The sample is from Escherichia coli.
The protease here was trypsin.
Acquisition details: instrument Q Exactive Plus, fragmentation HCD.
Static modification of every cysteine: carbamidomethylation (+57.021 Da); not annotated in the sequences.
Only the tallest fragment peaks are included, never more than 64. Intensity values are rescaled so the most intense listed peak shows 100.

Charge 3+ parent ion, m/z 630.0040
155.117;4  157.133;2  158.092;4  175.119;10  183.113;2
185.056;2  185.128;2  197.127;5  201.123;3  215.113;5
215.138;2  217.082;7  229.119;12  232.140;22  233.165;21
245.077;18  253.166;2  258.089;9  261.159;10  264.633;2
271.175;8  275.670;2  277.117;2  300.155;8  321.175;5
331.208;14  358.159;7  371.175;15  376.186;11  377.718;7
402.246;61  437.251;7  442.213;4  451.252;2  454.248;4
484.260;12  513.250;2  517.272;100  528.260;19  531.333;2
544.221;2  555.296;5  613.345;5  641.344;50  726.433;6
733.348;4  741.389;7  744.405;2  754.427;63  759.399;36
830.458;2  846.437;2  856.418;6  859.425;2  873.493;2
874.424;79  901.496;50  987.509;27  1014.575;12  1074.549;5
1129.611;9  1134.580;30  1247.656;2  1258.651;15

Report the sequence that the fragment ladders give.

Precursor neutral mass is 1886.990 Da (m/z 630.0040, charge state 3+).

y fragments, read from the C-terminus, starting with one water and one proton (19.018):
y1 175.119: +156.101 = R
y2 232.140: +57.021 = G
y3 331.208: +99.068 = V
y4 402.246: +71.038 = A
y5 517.272: +115.026 = D
y7 759.399: +242.127 = possibly E + L/I, or K + N
y8 874.424: +115.025 = D
y9 987.509: +113.085 = L/I
y10 1134.580: +147.071 = F
y11 1247.656: +113.076 = L/I
Intact peptide (MH+) less the final y ion: 640.34 = a stretch that the mass alone does not identify

b series, read from the N-terminus, starting from a proton (1.007):
b ion 271.175: +270.168 = a stretch that the mass alone does not identify
b ion 528.260: +257.085 = possibly C(+57.02) + P, or E + Q
b ion 641.344: +113.084 = L/I
b ion 754.427: +113.083 = L/I
b ion 901.496: +147.069 = F
b ion 1014.575: +113.079 = L/I
b ion 1129.611: +115.036 = D
b ion 1258.651: +129.040 = E

b 1258.651 plus y 517.272 differs from the neutral mass plus two protons by 113.08 = L/I

Result: [gap 270.168][gap 257.085]LLFLDELDAVGR, incomplete where a mass is shown. Each L may be isoleucine.

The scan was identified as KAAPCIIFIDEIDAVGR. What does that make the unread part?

KAA weighs 270.169, for the gap of 270.168.
PC[Carbamidomethyl] weighs 257.083, for the gap of 257.085.
Total: 1886.992 Da calculated, 1886.990 Da from the precursor.

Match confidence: 0.99
What each peak is: y1-NH3 = 158.092; y1 = 175.119; b2-NH3 = 183.113; internal-ID-CO = 201.123; y2-NH3 = 215.113; internal-DE-CO = 217.082; internal-ID = 229.119; y2 = 232.140; internal-IF-CO = 233.165; internal-DE = 245.077; b3-H2O = 253.166; internal-PC = 258.089; internal-IF = 261.159; b5++ = 264.633; b3 = 271.175; internal-IDA = 300.155; b6++ = 321.175; y3 = 331.208; internal-IDE = 358.159; internal-PCI = 371.175; internal-FID = 376.186; b7++ = 377.718; y4 = 402.246; internal-APCI = 442.213; b8++ = 451.252; internal-PCII = 484.260; y5 = 517.272; b5 = 528.260; a6 = 613.345; b6 = 641.344; a7 = 726.433; y7-H2O = 741.389; internal-PCIIFI = 744.405; b7 = 754.427; y7 = 759.399; y8-H2O = 856.418; y8 = 874.424; b8 = 901.496; y9 = 987.509; b9 = 1014.575; b10 = 1129.611; y10 = 1134.580; y11 = 1247.656; b11 = 1258.651